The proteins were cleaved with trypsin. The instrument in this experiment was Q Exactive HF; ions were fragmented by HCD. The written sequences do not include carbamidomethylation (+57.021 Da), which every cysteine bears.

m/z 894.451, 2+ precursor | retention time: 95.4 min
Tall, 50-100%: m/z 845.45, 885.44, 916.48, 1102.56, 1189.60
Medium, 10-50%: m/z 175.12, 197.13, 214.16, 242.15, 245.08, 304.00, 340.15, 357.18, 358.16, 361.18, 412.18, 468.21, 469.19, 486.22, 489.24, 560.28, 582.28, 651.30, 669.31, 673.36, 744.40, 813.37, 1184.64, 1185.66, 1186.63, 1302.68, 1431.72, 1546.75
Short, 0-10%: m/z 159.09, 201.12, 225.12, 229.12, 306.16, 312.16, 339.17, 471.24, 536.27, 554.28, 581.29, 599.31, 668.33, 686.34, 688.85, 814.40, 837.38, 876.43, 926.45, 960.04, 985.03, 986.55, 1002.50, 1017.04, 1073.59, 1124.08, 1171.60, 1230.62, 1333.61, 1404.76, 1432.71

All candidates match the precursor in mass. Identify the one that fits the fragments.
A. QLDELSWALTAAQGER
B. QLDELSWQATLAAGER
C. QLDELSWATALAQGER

C, which is QLDELSWATALAQGER. b and y ions matched to peaks: 16 for A, 13 for B and 18 for C.

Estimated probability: 99%
Marked peaks: 159.09: imm(W), 175.12: y1+, 201.12: int(LS), 214.16: a2+, 225.12: b2-NH3+, 229.12: int(LD), 242.15: b2+, 245.08: int(DE), 339.17: b3-H2O+, 340.15: b3-NH3+, 357.18: b3+, 358.16: int(LDE), 361.18: y3+, 468.21: b4-H2O+, 469.19: b4-NH3+, 486.22: b4+, 489.24: y4+, 560.28: y5+, 581.29: b5-H2O+, 582.28: b5-NH3+, 599.31: b5+, 668.33: b6-H2O+, 669.31: b6-NH3+, 673.36: y6+, 686.34: b6+, 744.40: y7+, 845.45: y8+, 885.44: parent-H2O++, 916.48: y9+, 1102.56: y10+, 1189.60: y11+, 1302.68: y12+, 1431.72: y13+, 1546.75: y14+